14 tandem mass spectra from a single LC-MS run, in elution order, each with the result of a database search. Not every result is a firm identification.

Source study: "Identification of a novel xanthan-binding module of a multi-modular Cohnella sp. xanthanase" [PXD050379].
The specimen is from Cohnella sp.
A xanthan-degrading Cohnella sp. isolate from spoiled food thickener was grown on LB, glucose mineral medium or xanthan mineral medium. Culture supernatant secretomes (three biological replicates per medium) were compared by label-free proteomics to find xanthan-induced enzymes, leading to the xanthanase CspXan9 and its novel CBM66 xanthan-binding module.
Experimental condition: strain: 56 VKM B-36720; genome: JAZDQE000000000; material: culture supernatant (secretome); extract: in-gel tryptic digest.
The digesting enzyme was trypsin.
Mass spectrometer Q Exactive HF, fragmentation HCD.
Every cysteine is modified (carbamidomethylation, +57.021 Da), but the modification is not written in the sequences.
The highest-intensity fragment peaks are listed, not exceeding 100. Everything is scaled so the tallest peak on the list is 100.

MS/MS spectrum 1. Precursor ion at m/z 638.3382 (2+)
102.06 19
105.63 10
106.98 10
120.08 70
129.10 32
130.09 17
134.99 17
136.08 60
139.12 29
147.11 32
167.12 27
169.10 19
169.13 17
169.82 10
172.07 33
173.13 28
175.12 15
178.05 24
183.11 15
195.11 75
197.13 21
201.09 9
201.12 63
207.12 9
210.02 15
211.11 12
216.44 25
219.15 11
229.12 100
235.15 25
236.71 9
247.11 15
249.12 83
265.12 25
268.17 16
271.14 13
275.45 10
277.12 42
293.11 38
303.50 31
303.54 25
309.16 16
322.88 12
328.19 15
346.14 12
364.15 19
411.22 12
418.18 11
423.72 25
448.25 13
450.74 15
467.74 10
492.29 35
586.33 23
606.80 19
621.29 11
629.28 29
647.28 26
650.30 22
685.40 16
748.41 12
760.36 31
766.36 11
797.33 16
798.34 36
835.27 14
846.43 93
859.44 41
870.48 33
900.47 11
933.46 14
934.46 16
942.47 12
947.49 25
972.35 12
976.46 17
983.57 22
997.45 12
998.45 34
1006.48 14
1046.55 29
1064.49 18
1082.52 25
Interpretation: VEVTPVSSTAER with an M+1 precursor [0.99]
Peak annotations:
Imm-E	102.06
y1+	175.12
a2+	201.12
b2-H2O+	211.11
b2+	229.12
b3+	328.19
b4-H2O+	411.22
y8++	423.72
y6+	650.30
y8+	846.43
b9+	900.47
y9+	947.49
y10+	1046.55

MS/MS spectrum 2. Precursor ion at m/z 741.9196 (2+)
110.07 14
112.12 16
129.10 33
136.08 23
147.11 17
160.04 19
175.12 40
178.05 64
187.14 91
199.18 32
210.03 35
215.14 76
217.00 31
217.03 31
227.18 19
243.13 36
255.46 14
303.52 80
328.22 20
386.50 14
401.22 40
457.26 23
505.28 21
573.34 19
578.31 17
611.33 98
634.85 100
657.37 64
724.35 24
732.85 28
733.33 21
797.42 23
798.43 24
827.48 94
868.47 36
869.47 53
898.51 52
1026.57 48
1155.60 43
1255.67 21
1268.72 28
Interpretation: no peptide assigned

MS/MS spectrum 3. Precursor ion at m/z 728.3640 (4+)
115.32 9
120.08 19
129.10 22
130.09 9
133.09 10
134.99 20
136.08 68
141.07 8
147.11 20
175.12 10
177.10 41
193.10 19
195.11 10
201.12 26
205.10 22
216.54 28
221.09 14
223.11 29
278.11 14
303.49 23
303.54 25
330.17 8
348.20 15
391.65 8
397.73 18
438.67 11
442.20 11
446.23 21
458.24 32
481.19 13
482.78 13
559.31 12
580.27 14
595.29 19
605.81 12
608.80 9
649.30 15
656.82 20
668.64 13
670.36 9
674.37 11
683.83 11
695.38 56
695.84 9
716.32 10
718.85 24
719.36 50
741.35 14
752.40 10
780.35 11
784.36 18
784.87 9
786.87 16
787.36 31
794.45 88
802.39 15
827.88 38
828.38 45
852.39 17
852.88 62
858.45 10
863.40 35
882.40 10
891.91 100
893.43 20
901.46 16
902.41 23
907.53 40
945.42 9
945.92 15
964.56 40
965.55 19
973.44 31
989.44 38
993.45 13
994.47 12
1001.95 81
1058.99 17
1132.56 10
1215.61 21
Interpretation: GARPLAEVIGYGASSDAYHQVATHPEGR with an M+1 precursor [0.90]
Peak annotations:
Imm-Y	136.08
y1+	175.12
int. GY-CO	193.10
int. GY	221.09
int. GYG	278.11
b7++	348.20
b8++	397.73
y4+	458.24
b10++	482.78
y5+	595.29
y18+++	649.30
b7+	695.38
y14++	784.36
b8+	794.45
y15++	827.88
y15++ 13C	828.38
y16++	863.40
y17++	891.91
b26+++	893.43
b9+	907.53
b10+	964.56
y18++	973.44
y19-NH3++	993.45
y19++	1001.95

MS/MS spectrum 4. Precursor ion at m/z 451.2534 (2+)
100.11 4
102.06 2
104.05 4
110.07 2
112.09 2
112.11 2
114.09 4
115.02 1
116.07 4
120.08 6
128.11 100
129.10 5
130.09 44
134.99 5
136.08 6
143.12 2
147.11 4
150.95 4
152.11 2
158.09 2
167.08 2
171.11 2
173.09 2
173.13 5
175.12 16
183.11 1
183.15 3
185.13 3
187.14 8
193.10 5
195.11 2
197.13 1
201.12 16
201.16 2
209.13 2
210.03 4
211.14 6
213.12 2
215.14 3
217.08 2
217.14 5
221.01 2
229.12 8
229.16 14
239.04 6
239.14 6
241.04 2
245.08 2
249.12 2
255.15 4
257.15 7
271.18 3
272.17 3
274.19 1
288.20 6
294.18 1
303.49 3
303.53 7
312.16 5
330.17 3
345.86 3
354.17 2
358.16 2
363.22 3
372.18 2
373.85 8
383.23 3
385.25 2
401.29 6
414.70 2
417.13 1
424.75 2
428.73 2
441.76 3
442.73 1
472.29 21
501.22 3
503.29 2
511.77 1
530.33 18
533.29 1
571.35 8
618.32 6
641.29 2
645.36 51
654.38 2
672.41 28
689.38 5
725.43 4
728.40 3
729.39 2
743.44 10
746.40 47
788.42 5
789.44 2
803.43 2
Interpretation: [+42.0106]-ITDEIIR [0.85]
Peak annotations:
Imm-E	102.06
Imm-R-NH3	112.09
a1+	128.11
y1-NH3+	158.09
y1+	175.12
int. TD	217.08
a2+	229.16
b2-H2O+	239.14
int. DE	245.08
b2+	257.15
y2-NH3+	271.18
y2+	288.20
b3-H2O+	354.17
int. DEI	358.16
b3+	372.18
y3+	401.29
b4+	501.22
y4+	530.33
y5+	645.36
y6-H2O+	728.40
y6+	746.40

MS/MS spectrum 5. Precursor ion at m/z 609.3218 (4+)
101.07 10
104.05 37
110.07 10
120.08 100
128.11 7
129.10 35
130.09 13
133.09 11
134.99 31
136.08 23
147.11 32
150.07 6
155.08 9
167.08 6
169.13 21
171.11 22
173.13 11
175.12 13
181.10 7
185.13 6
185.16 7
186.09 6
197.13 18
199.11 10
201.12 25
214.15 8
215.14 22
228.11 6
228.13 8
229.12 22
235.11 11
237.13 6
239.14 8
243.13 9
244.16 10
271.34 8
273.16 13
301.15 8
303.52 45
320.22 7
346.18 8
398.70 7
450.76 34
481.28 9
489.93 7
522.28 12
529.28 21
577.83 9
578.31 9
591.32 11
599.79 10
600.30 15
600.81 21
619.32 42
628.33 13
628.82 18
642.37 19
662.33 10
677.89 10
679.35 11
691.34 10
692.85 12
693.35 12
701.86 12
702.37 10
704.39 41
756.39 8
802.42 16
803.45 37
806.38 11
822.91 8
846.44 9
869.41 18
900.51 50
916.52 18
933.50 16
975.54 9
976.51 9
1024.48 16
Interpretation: VHTPHGVIDTPTFMPVGTQATVK with an M+1 precursor [0.90]
Peak annotations:
Imm-Q	101.07
Imm-M	104.05
Imm-H	110.07
Imm-F	120.08
y1-H2O+	129.10
y1-NH3+	130.09
y1+	147.11
y4-NH3++	201.12
b2+	237.13
int. PTF	346.18
y9++	450.76
b10++	529.28
b12-H2O++	619.32
b12++	628.33
b13-H2O++	692.85
b13-H2O++ 13C	693.35
b13++	701.86
y7+	704.39
y8+	803.45
y9+	900.51

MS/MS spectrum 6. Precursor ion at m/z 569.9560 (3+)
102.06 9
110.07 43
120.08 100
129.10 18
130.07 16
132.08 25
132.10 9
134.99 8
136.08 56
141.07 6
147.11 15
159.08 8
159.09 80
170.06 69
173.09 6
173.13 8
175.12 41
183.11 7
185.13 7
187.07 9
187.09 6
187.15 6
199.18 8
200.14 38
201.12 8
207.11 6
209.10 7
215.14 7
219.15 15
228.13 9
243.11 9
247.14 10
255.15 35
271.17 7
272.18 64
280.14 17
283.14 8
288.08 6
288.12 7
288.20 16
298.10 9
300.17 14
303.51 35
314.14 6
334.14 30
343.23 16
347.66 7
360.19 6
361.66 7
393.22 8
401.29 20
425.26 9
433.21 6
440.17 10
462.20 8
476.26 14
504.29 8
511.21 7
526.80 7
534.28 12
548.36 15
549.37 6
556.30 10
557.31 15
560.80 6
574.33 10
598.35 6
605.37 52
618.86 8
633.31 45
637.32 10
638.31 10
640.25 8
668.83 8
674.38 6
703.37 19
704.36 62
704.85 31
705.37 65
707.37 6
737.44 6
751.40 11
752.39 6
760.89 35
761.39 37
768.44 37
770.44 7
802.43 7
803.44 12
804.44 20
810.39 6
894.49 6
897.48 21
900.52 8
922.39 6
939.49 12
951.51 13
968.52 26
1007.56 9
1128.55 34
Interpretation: WLAAHCAEYGFIIR with an M+1 precursor [0.99]
Peak annotations:
Imm-E	102.06
Imm-H	110.07
Imm-F	120.08
Imm-Y	136.08
Imm-W	159.09
y1+	175.12
int. LA	185.13
int. AH	209.10
y2-NH3+	271.17
a2+	272.18
int. AAH	280.14
y2+	288.20
int. HC	298.10
b2+	300.17
int. LAAH	393.22
y3+	401.29
int. AAHC	440.17
y4+	548.36
y5+	605.37
y10++	633.31
y11++	668.83
y13++	760.89
y13++ 13C	761.39
y6+	768.44
y7+	897.48
y8+	968.52
y9+	1128.55

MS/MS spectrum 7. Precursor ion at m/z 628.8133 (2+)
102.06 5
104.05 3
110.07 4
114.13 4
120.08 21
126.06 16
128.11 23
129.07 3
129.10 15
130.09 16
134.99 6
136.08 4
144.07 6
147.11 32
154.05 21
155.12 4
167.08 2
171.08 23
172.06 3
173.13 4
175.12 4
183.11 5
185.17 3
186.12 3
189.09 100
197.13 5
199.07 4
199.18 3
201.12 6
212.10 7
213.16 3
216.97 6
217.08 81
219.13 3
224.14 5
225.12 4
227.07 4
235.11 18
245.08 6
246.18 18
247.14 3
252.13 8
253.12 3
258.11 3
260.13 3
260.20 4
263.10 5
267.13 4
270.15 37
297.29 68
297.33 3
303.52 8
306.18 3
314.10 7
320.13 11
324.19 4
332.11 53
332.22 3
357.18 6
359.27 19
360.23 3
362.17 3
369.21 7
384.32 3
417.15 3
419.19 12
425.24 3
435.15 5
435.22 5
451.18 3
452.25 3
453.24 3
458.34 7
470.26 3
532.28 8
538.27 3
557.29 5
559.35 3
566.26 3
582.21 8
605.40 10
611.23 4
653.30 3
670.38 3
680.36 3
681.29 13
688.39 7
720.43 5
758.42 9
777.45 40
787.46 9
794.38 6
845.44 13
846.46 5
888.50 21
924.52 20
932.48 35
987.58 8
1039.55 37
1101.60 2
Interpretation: SEDFGDFVIVK with an M+1 precursor [0.99]
Peak annotations:
Imm-E	102.06
Imm-F	120.08
y1-H2O+	129.10
y1-NH3+	130.09
y1+	147.11
int. VI-CO	185.17
a2+	189.09
b2-H2O+	199.07
int. VI	213.16
b2+	217.08
int. ED-H2O	227.07
int. DF-CO	235.11
int. ED	245.08
y2+	246.18
int. FV	247.14
int. DF	263.10
b3-H2O+	314.10
int. DFG	320.13
b3+	332.11
y3+	359.27
int. FVI	360.23
int. DFV	362.17
int. GDFV	419.19
int. DFGD	435.15
y4+	458.34
y5+	605.40
y6+	720.43
y7+	777.45
y8+	924.52
y9+	1039.55

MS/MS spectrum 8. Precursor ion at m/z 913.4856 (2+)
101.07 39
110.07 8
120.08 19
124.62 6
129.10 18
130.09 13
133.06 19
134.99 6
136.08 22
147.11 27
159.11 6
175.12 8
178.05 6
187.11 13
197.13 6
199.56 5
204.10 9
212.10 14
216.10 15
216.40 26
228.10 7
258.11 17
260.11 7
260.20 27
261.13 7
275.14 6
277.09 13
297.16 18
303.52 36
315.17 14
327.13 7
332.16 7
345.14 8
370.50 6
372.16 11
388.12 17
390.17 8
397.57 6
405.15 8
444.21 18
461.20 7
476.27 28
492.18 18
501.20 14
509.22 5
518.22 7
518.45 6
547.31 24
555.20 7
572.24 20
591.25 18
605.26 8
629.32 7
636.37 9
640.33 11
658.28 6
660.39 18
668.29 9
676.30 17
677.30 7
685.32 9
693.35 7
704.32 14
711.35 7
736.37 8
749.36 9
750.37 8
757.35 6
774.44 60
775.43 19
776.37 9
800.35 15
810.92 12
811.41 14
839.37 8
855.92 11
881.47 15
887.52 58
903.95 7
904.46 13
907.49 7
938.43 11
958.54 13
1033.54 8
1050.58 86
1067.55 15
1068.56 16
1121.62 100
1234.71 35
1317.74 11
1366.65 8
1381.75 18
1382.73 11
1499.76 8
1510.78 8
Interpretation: VSQEM[+15.9949]LAYINLASELK with an M+1 precursor [0.90]
Peak annotations:
Imm-Q	101.07
y1-H2O+	129.10
y1-NH3+	130.09
Imm-Y	136.08
y1+	147.11
a2+	159.11
b2+	187.11
int. SQ	216.10
int. QE	258.11
y2+	260.20
int. M[+15.9949]L	261.13
int. EM[+15.9949]	277.09
b3-H2O+	297.16
b3+	315.17
int. SQE-H2O	327.13
int. M[+15.9949]LA	332.16
int. SQE	345.14
int. EM[+15.9949]L-H2O	372.16
int. EM[+15.9949]L	390.17
int. QEM[+15.9949]	405.15
b4+	444.21
y4+	476.27
int. SQEM[+15.9949]	492.18
y5+	547.31
b5+	591.25
b6-CH4SO+	640.33
y6+	660.39
b6+	704.32
b7-H2O+	757.35
y7+	774.44
y14-H2O++	810.92
y14-NH3++	811.41
y8+	887.52
parent-NH3++	904.46
b8+	938.43
y9+	1050.58
y10+	1121.62
y11+	1234.71
y12-CH4SO+	1317.74
y12+	1381.75
y13+	1510.78

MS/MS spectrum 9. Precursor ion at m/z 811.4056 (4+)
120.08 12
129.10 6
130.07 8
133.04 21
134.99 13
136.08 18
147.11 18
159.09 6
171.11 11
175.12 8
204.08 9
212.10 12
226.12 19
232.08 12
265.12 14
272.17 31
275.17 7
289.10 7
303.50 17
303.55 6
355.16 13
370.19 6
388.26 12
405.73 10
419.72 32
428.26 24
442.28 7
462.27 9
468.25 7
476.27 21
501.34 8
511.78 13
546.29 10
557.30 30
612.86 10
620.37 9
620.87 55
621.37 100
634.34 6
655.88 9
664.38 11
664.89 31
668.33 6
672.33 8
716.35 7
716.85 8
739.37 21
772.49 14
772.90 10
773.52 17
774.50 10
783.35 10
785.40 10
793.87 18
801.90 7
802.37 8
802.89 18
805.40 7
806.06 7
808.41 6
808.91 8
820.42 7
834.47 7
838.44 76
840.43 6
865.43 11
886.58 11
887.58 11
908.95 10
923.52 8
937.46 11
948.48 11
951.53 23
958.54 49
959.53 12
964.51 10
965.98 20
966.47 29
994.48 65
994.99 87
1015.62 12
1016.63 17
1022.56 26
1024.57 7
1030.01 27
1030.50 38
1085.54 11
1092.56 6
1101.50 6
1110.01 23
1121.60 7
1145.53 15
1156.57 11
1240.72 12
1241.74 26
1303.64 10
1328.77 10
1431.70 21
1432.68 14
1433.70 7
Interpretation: EGRLPDAVIACAGGGSNAIGAFAHYIDEPGVR with an M+2 precursor [0.99]
Peak annotations:
Imm-F	120.08
Imm-C(cam)	133.04
Imm-Y	136.08
y1+	175.12
int. CAG	289.10
b7++	370.19
b8++	419.72
y4+	428.26
b9++	476.27
b10++	511.78
y5+	557.30
b6+	668.33
y6+	672.33
y13++	716.35
y13++ 13C	716.85
b7+	739.37
y14++	772.90
y15++	808.41
y15++ 13C	808.91
b8-H2O+	820.42
b8+	838.44
y16++	865.43
y17++	908.95
y18++	937.46
y8+	948.48
b9+	951.53
y19++	965.98
y20++	994.48
y20++ 13C	994.99
b10+	1022.56
y21++	1030.01
y21++ 13C	1030.50
y9+	1085.54
y22-NH3++	1101.50
y22++	1110.01
y23++	1145.53
y10+	1156.57
y11+	1303.64
y13+	1431.70

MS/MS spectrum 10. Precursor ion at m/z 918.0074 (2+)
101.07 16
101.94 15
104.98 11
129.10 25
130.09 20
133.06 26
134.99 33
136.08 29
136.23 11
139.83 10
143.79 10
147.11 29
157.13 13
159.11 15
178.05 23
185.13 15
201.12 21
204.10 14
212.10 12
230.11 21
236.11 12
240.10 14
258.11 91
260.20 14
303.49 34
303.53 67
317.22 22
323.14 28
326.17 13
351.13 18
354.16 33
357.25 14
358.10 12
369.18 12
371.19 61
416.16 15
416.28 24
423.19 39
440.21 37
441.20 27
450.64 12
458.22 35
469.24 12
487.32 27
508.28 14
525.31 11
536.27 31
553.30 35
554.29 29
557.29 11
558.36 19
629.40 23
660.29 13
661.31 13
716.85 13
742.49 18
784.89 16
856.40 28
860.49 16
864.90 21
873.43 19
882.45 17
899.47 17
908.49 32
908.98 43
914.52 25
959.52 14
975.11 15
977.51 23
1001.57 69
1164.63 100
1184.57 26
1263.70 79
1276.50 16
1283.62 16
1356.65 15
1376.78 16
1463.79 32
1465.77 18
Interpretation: QEISIVYSGDIAAAVGLK with an M+1 precursor [0.99]
Peak annotations:
a1+	101.07
y1-H2O+	129.10
y1-NH3+	130.09
Imm-Y	136.08
y1+	147.11
int. IA-CO	157.13
int. IA	185.13
int. IS	201.12
a2+	230.11
b2-H2O+	240.10
b2+	258.11
y2+	260.20
y3+	317.22
b3-NH3+	354.16
b3+	371.19
y4+	416.28
b4-H2O+	440.21
b4-NH3+	441.20
b4+	458.22
y5+	487.32
b5-H2O+	553.30
y6+	558.36
y7+	629.40
y8+	742.49
parent-H2O++	908.49
parent-NH3++	908.98
y10+	914.52
b9+	977.51
y11+	1001.57
y12+	1164.63
y13+	1263.70
y14+	1376.78

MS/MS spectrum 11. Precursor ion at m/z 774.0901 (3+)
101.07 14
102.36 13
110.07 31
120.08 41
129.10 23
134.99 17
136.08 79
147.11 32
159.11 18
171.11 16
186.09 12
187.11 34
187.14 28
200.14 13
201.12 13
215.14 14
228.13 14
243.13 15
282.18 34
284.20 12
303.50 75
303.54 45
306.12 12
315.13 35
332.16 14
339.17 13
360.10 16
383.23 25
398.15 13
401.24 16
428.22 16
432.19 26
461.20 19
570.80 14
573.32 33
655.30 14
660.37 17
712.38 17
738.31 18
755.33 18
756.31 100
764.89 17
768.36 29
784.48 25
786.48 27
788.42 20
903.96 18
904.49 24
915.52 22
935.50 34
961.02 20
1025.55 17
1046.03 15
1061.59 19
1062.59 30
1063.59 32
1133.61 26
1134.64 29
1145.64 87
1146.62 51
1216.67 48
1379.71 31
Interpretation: VSLTIDQALYAPLFQVNN[+0.9840]GKK [0.85] or VSLTIDQALYAPLFQVN[+0.9840]NGKK [0.15]
Localization is not certain.
Peak annotations (top candidate):
Imm-Q	101.07
Imm-F	120.08
y1-H2O+	129.10
Imm-Y	136.08
y1+	147.11
a2+	159.11
b2+	187.11
b3-H2O+	282.18
int. DQA	315.13
int. YAP	332.16
b4-H2O+	383.23
b4+	401.24
y10++	573.32
y6+	660.37
y7+	788.42
y16++	903.96
y8+	935.50
y10+	1145.64
y11+	1216.67
y12+	1379.71

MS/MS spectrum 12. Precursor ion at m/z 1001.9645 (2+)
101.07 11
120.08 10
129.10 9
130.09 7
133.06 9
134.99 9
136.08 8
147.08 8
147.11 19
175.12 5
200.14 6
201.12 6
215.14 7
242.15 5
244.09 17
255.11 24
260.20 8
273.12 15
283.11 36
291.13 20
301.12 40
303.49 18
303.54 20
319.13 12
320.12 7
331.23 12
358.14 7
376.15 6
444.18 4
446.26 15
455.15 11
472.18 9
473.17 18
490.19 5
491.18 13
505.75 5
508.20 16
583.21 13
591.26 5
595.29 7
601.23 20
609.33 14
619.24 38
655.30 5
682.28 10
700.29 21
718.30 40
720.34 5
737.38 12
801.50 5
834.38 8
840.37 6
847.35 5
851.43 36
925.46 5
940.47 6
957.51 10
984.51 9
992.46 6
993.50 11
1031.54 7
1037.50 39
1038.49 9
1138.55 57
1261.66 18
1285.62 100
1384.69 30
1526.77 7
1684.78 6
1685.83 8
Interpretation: [+42.0106]-EFGDQVFTWNQYDAIK [0.65]
Peak annotations:
Imm-Q	101.07
Imm-F	120.08
y1-H2O+	129.10
y1-NH3+	130.09
Imm-Y	136.08
y1+	147.11
int. DQ	244.09
y2+	260.20
a2+	291.13
b2-H2O+	301.12
b2+	319.13
int. FGD	320.12
y3+	331.23
b3-H2O+	358.14
b3+	376.15
y4+	446.26
b4-H2O+	473.17
b4+	491.18
b5-H2O+	601.23
y5+	609.33
b5+	619.24
b6-H2O+	700.29
b6+	718.30
y6+	737.38
b7-H2O+	847.35
y7+	851.43
y8+	1037.50
y9+	1138.55
y10+	1285.62
y11+	1384.69
y14+	1684.78

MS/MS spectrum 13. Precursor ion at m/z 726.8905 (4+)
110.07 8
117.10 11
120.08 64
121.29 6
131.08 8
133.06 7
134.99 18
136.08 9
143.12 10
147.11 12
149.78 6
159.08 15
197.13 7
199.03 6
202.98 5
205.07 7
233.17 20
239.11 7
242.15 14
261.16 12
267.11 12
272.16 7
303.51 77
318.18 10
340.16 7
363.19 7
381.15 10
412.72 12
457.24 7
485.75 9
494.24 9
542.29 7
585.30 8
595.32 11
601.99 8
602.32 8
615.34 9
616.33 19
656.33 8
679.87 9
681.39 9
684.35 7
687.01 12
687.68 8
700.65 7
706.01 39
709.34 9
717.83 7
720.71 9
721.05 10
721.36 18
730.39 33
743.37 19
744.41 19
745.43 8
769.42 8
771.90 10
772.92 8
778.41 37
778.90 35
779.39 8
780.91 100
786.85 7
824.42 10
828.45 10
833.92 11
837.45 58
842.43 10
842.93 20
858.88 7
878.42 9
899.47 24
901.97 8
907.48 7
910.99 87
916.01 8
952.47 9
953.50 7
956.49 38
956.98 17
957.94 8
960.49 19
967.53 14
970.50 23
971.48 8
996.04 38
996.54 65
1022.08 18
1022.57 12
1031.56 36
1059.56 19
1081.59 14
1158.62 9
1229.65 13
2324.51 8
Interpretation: SALQNAASVASVFLTTEAVIADKPEKDK with an M+1 precursor [0.90]
Peak annotations:
Imm-F	120.08
a2+	131.08
y1+	147.11
b2+	159.08
b3+	272.16
y8-NH3++	457.24
b6+	585.30
y16+++	602.32
y5+	616.33
b7+	656.33
y20+++	721.05
b8+	743.37
y6+	744.41
y14++	772.92
b9-H2O+	824.42
b9+	842.43
y18++	996.04
y18++ 13C	996.54
y19-H2O++	1022.57
y19++	1031.56

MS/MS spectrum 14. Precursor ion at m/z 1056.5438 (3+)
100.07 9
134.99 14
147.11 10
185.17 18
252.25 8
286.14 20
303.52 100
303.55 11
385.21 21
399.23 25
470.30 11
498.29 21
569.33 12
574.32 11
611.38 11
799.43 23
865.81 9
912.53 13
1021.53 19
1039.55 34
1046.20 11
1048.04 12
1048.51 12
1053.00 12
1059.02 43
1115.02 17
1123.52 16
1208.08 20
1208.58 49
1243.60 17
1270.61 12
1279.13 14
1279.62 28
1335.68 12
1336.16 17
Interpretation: VIDGLLAAGIEPCVTLYHW[+31.9898]DLPQALQDK [0.35]
Peak annotations:
y1+	147.11
a2+	185.17
int. IDG	286.14
b4+	385.21
a5+	470.30
b5+	498.29
y5+	574.32
b6+	611.38
y7+	799.43
y8+	912.53
y20++	1208.08
y20++ 13C	1208.58
y21++	1243.60
y22-NH3++	1270.61
y22++	1279.13
y23++	1335.68